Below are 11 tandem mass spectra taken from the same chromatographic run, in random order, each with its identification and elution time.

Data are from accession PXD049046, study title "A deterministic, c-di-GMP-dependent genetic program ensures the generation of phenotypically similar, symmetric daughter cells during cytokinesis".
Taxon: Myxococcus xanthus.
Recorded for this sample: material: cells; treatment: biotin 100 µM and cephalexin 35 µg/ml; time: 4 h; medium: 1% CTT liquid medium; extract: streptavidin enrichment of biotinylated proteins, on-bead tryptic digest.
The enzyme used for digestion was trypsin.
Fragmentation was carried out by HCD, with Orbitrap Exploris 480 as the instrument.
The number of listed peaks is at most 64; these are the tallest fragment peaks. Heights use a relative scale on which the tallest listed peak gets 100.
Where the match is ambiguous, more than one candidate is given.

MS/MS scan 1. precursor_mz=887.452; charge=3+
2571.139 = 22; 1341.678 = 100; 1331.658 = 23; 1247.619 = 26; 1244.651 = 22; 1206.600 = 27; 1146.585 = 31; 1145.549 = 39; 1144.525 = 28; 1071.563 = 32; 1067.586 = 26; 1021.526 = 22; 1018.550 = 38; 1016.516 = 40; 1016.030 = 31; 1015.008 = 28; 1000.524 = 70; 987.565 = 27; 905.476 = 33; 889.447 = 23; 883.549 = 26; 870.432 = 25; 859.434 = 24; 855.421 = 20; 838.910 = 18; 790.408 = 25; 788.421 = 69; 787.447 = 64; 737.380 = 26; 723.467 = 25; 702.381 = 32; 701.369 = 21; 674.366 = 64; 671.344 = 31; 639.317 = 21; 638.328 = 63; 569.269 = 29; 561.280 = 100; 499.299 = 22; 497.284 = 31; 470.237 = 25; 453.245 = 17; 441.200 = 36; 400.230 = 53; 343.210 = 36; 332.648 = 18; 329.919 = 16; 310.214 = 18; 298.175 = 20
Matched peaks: 310.214 int LPV | 343.210 y3 | 400.230 y4 | 441.200 int PVED | 470.237 b4 | 499.299 y5 | 569.269 int PAVWD | 638.328 b6 | 671.344 y13 2+ | 701.369 y7 | 788.421 y8 | 905.476 b9 | 1016.516 y10 | 1145.549 y11 | 1206.600 b11 | 1244.651 y12 | 1341.678 y13
Putative IDs:
  QQVNPAPAVWDLPVEDLSAMVGPAR: secure
Eluted at 40.5 min

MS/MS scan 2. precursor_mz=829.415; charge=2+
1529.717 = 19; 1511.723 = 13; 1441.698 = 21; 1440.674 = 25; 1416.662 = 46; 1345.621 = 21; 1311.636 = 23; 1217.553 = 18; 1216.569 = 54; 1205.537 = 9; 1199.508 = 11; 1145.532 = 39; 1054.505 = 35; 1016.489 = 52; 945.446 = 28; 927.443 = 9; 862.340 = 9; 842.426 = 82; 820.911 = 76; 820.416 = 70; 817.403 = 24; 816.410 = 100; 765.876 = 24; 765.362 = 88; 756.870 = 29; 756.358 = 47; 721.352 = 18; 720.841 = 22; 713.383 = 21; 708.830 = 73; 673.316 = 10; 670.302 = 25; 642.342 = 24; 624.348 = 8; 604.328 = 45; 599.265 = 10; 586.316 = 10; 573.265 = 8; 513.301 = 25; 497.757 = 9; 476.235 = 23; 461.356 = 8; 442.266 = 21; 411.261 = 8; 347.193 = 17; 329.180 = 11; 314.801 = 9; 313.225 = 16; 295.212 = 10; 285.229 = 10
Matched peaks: 285.229 a3 | 295.212 b3-H2O | 313.225 b3 | 329.180 y3-H2O | 347.193 y3 | 442.266 b4 | 476.235 y4 | 513.301 b5 | 573.265 y10 2+ | 586.316 y5-H2O | 599.265 int PDKEE | 604.328 y5 | 642.342 b6 | 670.302 int PDKEEA | 673.316 y12 2+ | 708.830 y13 2+ | 713.383 b7 | 720.841 b13 2+ | 756.358 b14 2+ | 756.870 y14-NH3 2+ | 765.362 y14 2+ | 816.410 y7 | 820.416 precursor-H2O 2+ | 820.911 precursor-NH3 2+ | 842.426 b8 | 927.443 y8-H2O | 945.446 y8 | 1016.489 y9 | 1054.505 b10 | 1145.532 y10 | 1216.569 y11 | 1311.636 b12 | 1345.621 y12 | 1416.662 y13 | 1440.674 b13 | 1511.723 b14 | 1529.717 y14
Putative IDs:
  KLAEAEAEPDKEEAK: secure
Eluted at 8.5 min

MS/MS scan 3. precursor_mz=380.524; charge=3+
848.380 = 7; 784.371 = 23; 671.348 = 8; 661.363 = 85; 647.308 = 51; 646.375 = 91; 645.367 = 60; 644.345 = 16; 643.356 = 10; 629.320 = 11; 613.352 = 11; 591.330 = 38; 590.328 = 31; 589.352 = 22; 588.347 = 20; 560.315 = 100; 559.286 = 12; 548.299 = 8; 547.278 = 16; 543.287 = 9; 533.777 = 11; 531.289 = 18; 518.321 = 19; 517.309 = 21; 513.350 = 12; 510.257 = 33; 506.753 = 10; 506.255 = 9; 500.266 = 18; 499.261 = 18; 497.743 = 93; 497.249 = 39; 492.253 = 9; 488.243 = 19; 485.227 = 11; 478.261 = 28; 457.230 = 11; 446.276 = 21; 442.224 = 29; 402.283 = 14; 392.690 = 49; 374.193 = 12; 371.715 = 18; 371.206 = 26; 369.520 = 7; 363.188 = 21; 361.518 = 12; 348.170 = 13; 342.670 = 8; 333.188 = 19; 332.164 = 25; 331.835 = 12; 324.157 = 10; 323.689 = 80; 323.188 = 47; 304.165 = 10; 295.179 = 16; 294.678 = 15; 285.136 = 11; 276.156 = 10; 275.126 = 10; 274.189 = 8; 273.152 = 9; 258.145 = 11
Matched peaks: 258.145 y2-H2O | 276.156 y2 | 324.157 y5 2+ | 361.518 y9 3+ | 363.188 y3 | 374.193 int VHH | 392.690 y6 2+ | 442.224 y7 2+ | 492.253 y4-H2O | 497.249 y8-H2O 2+ | 497.743 y8-NH3 2+ | 506.255 y8 2+ | 506.753 y8 2+ isotope | 510.257 y4 | 647.308 y5 | 784.371 y6
Putative IDs:
  GAQVHHFSEK: secure
Probably mixed in: LGADKVR (2+), giving 274.189 y2 | 402.283 y3 | 517.309 y4 | 588.347 y5 | 645.367 y6
Eluted at 8.5 min

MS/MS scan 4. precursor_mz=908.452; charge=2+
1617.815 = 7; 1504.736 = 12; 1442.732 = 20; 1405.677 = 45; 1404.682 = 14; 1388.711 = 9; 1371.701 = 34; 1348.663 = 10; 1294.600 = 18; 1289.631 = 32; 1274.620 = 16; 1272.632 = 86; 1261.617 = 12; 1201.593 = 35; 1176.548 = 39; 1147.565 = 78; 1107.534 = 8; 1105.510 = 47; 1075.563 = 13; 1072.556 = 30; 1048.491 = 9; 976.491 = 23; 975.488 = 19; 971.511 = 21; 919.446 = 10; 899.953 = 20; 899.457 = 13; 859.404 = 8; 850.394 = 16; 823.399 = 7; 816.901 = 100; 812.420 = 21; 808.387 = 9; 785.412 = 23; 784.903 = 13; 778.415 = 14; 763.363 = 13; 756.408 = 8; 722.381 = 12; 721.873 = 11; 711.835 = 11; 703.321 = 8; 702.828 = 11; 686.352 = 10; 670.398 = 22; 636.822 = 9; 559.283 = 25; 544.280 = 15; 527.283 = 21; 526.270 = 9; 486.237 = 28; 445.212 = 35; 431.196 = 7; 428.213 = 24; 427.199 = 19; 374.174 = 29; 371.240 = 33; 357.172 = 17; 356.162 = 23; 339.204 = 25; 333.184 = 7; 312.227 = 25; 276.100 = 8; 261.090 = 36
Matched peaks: 261.090 b2 | 356.162 b3-H2O | 371.240 y3 | 374.174 b3 | 427.199 b4-H2O | 445.212 b4 | 526.270 b5-H2O | 544.280 b5 | 636.822 y11 2+ | 670.398 y6 | 686.352 y12 2+ | 721.873 y13 2+ | 778.415 y14 2+ | 899.457 precursor-H2O 2+ | 899.953 precursor-H2O 2+ isotope | 971.511 y8 | 1072.556 y9 | 1201.593 y10 | 1272.632 y11 | 1371.701 y12 | 1442.732 y13
Putative IDs:
  EMLAVAETWDNGKPVR: secure
Eluted at 23.3 min

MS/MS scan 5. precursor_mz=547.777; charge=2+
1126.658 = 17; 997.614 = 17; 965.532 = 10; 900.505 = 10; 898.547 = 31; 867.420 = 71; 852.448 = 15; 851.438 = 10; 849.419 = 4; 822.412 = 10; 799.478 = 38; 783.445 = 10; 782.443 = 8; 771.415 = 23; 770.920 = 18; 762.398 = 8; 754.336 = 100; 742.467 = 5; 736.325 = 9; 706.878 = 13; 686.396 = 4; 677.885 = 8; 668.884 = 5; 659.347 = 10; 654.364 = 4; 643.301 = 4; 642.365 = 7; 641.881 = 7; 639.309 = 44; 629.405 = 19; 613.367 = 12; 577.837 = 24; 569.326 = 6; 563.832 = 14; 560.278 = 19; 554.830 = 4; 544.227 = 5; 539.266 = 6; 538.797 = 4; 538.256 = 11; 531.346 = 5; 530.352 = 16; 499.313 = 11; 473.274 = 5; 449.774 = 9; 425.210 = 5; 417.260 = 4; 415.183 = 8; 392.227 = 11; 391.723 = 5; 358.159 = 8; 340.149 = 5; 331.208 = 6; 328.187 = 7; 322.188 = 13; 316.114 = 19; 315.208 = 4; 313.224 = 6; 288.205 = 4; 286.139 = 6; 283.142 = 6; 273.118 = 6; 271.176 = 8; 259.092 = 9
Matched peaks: 322.188 y2 | 328.187 int VID | 425.210 y7-H2O 2+ | 538.256 y4 | 539.266 precursor-NH3 2+ | 639.309 y5 | 736.325 y6-H2O | 754.336 y6 | 867.420 y7
Putative IDs:
  AGVIDTSEFR: secure
Probably mixed in: VGEEVEVVGLRPTQK (3+), giving 286.139 b3 | 415.183 b4 | 473.274 y4 | 799.478 y7 | 898.547 y8 | 997.614 y9 | 1126.658 y10
Eluted at 18.7 min

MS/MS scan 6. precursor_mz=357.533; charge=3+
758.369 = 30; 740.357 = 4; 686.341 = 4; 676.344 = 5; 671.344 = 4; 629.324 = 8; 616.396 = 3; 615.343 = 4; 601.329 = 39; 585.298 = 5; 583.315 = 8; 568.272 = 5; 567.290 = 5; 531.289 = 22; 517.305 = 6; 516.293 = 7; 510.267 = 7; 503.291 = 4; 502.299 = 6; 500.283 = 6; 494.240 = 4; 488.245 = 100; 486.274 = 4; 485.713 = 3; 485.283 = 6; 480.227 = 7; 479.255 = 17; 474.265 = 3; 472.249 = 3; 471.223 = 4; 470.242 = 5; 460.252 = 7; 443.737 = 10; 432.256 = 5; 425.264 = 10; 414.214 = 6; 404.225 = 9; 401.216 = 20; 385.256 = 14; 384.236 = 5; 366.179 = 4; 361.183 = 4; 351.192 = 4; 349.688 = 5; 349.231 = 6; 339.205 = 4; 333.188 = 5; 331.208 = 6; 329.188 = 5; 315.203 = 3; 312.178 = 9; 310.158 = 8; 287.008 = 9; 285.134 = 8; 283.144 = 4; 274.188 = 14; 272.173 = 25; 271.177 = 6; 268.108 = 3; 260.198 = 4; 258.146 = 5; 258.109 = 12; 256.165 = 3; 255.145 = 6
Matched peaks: 255.145 y2-NH3 | 272.173 y2 | 385.256 y3 | 443.737 y7 2+ | 470.242 y8-H2O 2+ | 479.255 y8 2+ | 500.283 y4 | 629.324 y5 | 686.341 b6 | 740.357 y6-H2O | 758.369 y6
Putative IDs:
  LAKEEDLPR: secure
Probably mixed in: RLGGTC[Carbamidomethyl]LHR (3+), giving 312.178 y2 | 384.236 b4 | 425.264 y3 | 485.283 b5 | 585.298 y4
Eluted at 10.9 min

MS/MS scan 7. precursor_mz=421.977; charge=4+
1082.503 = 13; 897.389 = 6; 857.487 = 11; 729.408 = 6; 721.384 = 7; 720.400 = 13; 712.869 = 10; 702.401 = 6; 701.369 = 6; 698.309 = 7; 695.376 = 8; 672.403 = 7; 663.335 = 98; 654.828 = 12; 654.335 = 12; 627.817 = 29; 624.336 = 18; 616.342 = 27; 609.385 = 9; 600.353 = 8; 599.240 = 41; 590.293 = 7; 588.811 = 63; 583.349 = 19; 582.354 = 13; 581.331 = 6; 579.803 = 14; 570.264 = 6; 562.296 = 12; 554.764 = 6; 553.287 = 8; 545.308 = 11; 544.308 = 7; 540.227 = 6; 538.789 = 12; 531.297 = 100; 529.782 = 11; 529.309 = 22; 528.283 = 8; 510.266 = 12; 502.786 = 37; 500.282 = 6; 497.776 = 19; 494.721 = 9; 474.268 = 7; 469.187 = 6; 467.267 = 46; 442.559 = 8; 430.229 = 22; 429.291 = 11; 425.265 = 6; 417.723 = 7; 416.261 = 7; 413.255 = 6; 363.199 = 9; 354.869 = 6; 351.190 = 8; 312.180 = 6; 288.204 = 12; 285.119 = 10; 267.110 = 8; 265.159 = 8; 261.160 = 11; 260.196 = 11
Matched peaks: 261.160 b2 | 413.255 b4-H2O | 417.723 precursor-NH3 4+ | 442.559 y12 3+ | 469.187 int AMEH | 497.776 y9 2+ | 544.308 y5 | 553.287 y10-H2O 2+ | 562.296 precursor 3+ | 627.817 y11 2+ | 654.335 y12-H2O 2+ | 654.828 y12-NH3 2+ | 663.335 y12 2+ | 672.403 y6 | 712.869 y13 2+ | 857.487 y8
Putative IDs:
  IFVAMEHANKDGKPK: secure
Eluted at 14.5 min

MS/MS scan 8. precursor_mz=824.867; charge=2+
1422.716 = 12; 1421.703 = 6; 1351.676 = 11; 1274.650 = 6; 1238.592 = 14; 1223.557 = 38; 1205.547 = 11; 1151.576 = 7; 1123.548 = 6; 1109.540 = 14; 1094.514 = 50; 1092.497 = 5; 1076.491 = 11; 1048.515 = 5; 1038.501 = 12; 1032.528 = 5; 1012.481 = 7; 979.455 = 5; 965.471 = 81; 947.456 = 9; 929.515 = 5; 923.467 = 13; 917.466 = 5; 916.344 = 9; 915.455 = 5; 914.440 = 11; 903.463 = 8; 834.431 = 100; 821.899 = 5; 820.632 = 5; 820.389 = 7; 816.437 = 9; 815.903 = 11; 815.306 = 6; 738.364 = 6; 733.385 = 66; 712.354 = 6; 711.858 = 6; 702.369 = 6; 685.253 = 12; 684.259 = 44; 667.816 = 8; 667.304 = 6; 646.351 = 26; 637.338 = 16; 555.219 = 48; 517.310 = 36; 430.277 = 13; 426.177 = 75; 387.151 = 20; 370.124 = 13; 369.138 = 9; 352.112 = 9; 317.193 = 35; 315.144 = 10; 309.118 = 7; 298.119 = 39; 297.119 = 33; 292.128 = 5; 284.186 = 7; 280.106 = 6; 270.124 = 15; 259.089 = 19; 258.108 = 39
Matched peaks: 258.108 int QE | 270.124 a2 | 280.106 b2-H2O | 298.119 b2 | 315.144 int WQ | 317.193 y3 | 369.138 int QEE-H2O | 387.151 int QEE | 426.177 b3 | 430.277 y4 | 517.310 y5 | 555.219 b4 | 646.351 y6 | 667.304 y12-H2O 2+ | 684.259 b5 | 733.385 y7 | 815.306 b6 | 834.431 y8 | 916.344 b7 | 947.456 y9-H2O | 965.471 y9 | 1094.514 y10 | 1205.547 y11-H2O | 1223.557 y11
Putative IDs:
  [Gln->pyro-Glu]-QWQEEMTSESLAAR: secure
Eluted at 25.7 min

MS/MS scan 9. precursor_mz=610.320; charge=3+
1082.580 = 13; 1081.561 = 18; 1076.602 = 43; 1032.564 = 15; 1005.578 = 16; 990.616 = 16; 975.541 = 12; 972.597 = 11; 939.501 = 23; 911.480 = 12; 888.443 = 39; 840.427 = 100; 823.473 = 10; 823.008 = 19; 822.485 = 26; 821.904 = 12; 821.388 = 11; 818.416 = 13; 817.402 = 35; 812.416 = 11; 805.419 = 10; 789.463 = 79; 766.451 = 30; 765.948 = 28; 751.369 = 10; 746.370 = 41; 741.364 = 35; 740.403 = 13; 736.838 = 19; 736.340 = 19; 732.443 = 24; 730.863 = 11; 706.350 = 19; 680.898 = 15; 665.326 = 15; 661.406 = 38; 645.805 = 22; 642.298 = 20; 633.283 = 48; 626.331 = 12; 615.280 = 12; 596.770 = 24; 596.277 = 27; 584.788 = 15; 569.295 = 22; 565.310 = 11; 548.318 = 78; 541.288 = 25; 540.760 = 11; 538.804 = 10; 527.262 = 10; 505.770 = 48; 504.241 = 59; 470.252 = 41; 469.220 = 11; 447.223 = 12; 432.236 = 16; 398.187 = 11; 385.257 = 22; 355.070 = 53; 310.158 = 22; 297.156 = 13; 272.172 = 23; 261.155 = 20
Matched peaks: 272.172 y2 | 297.156 b3-H2O | 385.257 y3 | 469.220 int PGWGA | 548.318 y4 | 565.310 y10 2+ | 661.406 y5 | 732.443 y6 | 789.463 y7 | 975.541 y8 | 1032.564 y9
Putative IDs:
  VSQAWAGPGWGALYLPR: secure
Probably mixed in: NKDFTDRDAQVLGLSTDSEFVHHAWR (5+), giving 432.236 y3 | 569.295 y4 | 706.350 y5 | 805.419 y6
Eluted at 33.9 min

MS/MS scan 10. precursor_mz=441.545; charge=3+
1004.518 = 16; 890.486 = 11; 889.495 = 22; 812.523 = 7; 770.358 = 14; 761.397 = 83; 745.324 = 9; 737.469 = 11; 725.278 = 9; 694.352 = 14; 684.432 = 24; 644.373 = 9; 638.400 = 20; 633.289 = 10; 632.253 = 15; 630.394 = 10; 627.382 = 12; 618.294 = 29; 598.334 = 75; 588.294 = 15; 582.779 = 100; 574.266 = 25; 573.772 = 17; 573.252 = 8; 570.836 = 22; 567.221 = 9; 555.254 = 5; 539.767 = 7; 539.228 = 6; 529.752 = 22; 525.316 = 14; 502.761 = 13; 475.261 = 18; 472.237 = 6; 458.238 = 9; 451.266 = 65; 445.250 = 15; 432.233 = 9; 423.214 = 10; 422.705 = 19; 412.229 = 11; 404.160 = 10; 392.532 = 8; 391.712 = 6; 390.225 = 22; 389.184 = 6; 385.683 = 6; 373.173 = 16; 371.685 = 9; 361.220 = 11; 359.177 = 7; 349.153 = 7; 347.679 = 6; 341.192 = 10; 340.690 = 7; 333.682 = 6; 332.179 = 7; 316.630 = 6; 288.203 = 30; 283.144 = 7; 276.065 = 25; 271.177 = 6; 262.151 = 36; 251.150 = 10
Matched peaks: 271.177 y2-NH3 | 276.065 int C[Carbamidomethyl]D | 288.203 y2 | 404.160 int C[Carbamidomethyl]DK | 445.250 y6 2+ | 451.266 y3 | 502.761 y7 2+ | 567.221 int C[Carbamidomethyl]DKY | 573.772 y8-H2O 2+ | 574.266 y8-NH3 2+ | 582.779 y8 2+ | 598.334 y4 | 618.294 y9 2+ | 761.397 y5 | 889.495 y6 | 1004.518 y7
Putative IDs:
  SAC[Carbamidomethyl]DKYFYLR: secure
Eluted at 19.6 min

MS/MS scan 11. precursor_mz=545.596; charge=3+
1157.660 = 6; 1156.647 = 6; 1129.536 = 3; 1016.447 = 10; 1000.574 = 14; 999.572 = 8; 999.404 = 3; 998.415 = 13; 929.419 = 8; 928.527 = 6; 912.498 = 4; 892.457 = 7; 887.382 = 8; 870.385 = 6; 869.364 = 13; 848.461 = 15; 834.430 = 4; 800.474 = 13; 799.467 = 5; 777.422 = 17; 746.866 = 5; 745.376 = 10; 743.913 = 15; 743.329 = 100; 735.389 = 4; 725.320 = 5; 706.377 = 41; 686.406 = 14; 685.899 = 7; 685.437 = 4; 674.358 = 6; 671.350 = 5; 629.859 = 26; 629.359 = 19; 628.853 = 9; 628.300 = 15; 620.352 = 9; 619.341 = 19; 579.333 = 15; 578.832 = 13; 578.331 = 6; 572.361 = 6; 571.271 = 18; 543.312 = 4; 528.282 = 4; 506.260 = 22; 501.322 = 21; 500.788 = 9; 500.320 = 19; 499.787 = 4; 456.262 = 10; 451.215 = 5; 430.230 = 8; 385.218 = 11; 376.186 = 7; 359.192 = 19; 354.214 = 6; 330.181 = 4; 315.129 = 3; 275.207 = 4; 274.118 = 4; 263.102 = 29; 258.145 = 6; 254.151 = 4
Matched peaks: 359.192 y3 | 376.186 int LFD | 385.218 b3 | 456.262 b4 | 506.260 y4 | 619.341 y5 | 628.300 b6 | 706.377 y6 | 725.320 b7-H2O | 743.329 b7 | 892.457 y7 | 929.419 b8 | 998.415 b9-H2O | 999.404 b9-NH3 | 1016.447 b9 | 1129.536 b10
Putative IDs:
  RVEADGDWSLFDPK: secure
Eluted at 26.0 min